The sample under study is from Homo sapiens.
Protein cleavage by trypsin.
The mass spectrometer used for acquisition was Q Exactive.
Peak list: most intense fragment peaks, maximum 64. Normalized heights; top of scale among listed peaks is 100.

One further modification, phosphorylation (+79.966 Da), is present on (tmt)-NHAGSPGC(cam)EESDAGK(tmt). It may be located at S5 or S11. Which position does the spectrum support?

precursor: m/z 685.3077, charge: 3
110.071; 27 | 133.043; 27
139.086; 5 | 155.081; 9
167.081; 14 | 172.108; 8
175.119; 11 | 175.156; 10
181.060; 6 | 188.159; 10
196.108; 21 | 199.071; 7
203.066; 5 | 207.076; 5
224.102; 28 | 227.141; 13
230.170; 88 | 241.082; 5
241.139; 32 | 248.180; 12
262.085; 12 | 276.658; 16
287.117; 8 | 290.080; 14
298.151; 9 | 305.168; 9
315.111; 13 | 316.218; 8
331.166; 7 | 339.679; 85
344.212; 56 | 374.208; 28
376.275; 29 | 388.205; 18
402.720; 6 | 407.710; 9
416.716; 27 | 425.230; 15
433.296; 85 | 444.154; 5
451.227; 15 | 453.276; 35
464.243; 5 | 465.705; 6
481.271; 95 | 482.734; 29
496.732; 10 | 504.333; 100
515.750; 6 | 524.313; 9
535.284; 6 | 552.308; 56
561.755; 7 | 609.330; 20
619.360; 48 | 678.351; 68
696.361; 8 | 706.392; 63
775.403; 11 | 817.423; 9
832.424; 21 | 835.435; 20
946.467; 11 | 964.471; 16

Agreement with y5 at 706.392, y6 at 835.435 and y7 at 964.471 is found for S5 but not for S11. The residue carrying it is S5: (tmt)-NHAGS(ph)PGC(cam)EESDAGK(tmt).

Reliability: 99%
Labelled peaks: 376.275 is y1; 433.296 is y2; 504.333 is y3; 619.360 is y4; 706.392 is y5; 835.435 is y6; 964.471 is y7; 344.212 is b1; 481.271 is b2; 241.139 is b2++; 552.308 is b3; 276.658 is b3++; 609.330 is b4; 305.168 is b4++; 465.705 is b7++; 817.423 is y6-H2O; 946.467 is y7-H2O; 464.243 is b2-NH3; 535.284 is b3-NH3; 678.351 is b5-H3PO4; 339.679 is b5-H3PO4++; 775.403 is b6-H3PO4; 388.205 is b6-H3PO4++; 832.424 is b7-H3PO4; 416.716 is b7-H3PO4++; 496.732 is b8-H3PO4++; 316.218 is a1; 453.276 is a2; 524.313 is a3; 155.081 is internal-PG; 203.066 is internal-SD; 262.085 is internal-C(cam)E-CO; 290.080 is internal-C(cam)E; 315.111 is internal-PGC(cam); 444.154 is internal-PGC(cam)E; 110.071 is imm(H); 133.043 is imm(C(cam)); 230.170 is intact tag